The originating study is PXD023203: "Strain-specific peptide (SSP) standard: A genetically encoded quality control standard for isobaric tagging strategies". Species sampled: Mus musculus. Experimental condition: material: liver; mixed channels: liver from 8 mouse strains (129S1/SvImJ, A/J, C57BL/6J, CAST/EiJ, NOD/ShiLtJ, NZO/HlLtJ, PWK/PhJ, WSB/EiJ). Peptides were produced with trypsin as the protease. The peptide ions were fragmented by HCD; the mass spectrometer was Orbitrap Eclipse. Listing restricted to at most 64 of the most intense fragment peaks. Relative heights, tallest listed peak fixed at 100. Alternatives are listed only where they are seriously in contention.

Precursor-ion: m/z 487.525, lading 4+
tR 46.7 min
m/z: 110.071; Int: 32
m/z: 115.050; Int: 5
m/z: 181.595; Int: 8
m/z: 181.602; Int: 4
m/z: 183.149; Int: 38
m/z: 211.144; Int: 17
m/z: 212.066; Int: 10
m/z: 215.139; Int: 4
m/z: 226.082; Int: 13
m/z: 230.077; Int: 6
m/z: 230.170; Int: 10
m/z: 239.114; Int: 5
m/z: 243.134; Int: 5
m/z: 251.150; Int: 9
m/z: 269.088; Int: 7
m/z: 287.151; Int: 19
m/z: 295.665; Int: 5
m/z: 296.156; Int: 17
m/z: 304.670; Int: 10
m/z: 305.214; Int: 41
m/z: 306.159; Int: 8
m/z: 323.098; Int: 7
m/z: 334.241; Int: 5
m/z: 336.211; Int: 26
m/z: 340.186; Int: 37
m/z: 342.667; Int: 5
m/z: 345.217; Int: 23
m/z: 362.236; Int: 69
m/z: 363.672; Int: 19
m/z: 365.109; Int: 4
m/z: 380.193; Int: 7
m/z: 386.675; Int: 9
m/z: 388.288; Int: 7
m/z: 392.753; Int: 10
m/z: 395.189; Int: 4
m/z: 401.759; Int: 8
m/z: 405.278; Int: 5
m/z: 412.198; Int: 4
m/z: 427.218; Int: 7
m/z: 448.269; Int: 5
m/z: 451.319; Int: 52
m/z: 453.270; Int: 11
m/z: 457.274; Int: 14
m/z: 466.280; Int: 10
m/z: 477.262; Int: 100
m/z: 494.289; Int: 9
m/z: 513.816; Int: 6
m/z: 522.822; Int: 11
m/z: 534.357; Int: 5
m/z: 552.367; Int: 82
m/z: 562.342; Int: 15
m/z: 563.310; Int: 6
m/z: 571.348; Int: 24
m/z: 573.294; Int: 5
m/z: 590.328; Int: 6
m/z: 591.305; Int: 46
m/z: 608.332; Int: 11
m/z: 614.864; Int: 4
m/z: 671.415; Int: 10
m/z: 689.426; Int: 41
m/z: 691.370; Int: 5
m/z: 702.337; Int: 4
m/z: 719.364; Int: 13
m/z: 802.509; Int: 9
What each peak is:
b2: 477.26
y2: 552.37
b1: 362.24
y1: 451.32
b3: 591.31
whole tag: 305.21
y3: 689.43
int. PI-CO: 183.15
int. PIE: 340.19
immonium H: 110.07
y3-H2O++: 336.21
y7++: 571.35
y3++: 345.22
int. PI: 211.14
y7-H2O++: 562.34
y5-H2O++: 457.27
b4: 719.36
y6++: 522.82
int. PIEL: 453.27
y3-H2O: 671.42
y4-H2O++: 392.75
y5++: 466.28
y4: 802.51
int. LH: 251.15
y4++: 401.76
int. SPIE: 427.22
int. ELH: 380.19
int. PIELH: 590.33
int. DN: 230.08
a3: 563.31
y6-H2O++: 513.82
int. HT: 239.11
b3-H2O: 573.29
int. IE: 243.13
a4: 691.37
a1: 334.24
y2-H2O: 534.36
int. IE-CO: 215.14
y8++: 614.86
b4-NH3: 702.34
Hits:
1. [TMTpro]-GDNQSPIELHTK[TMTpro]: firm, 99%
Mods: a TMTpro tag on the N-terminus and a TMTpro tag on K12
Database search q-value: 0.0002
Protein match: Carbonic anhydrase 3 (Ca3, P16015)
Location: 25-36
Protein's organism: Mus musculus
Observed mass: 1946.071 Da